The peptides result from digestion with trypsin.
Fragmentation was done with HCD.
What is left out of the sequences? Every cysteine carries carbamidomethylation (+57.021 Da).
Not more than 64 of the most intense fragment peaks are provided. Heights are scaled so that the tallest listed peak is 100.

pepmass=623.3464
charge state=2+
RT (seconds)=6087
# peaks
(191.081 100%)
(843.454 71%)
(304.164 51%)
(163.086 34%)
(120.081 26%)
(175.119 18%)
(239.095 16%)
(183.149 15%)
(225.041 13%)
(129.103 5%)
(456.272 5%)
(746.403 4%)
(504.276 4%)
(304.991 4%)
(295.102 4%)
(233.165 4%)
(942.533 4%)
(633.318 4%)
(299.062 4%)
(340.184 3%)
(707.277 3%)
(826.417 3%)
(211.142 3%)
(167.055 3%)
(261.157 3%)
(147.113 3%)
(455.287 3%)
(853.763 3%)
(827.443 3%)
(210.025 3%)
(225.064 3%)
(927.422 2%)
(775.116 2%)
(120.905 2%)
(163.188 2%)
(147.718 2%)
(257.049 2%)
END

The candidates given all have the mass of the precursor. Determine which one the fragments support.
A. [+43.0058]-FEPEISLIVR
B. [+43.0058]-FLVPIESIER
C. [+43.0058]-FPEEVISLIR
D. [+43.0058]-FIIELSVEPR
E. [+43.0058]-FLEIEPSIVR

B fits best. Count the b and y ions that match: 2 for A, 8 for B, 2 for C, 5 for D and 4 for E.

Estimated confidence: very strong
Fragment ions:
120.081	Imm-F
163.086	a1
175.119	y1
183.149	int(PI-CO)
191.081	b1
211.142	int(PI)
304.164	b2
340.184	int(PIE)
504.276	y4
633.318	y5
746.403	y6
843.454	y7
942.533	b8